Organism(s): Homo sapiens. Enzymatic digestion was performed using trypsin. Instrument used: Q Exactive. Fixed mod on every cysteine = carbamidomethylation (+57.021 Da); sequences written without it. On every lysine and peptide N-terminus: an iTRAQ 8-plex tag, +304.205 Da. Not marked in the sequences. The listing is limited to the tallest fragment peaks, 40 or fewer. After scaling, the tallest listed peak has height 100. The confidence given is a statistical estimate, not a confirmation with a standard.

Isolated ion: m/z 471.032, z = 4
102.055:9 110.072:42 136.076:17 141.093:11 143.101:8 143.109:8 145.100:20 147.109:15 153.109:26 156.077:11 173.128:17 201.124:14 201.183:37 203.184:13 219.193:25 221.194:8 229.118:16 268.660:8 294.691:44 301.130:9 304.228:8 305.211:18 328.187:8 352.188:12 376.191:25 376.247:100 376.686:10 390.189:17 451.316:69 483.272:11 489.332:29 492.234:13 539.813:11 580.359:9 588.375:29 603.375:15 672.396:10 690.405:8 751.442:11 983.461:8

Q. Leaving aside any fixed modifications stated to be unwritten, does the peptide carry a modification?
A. The answer is no.

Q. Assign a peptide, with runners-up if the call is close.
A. ALNSIIDVYHK - very high

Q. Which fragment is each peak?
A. 110.072: imm(H), 136.076: imm(Y), 173.128: internal SI-CO, 201.124: internal SI, 229.118: internal ID, 294.691: y2 2+, 301.130: internal YH, 305.211: intact tag, 328.187: internal IDV, 376.247: b1, 451.316: y1, 483.272: y5 2+, 489.332: b2, 539.813: y6 2+, 588.375: y2, 603.375: b3, 672.396: b4-H2O, 690.405: b4, 751.442: y3

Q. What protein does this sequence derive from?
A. Protein S100-A8 (S100A8, P05109), residues 8 to 18.

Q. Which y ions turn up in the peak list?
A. y1, y2, y3, y5 and y6.

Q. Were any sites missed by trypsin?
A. No missed sites.

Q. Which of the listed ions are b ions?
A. b1, b2, b3 and b4.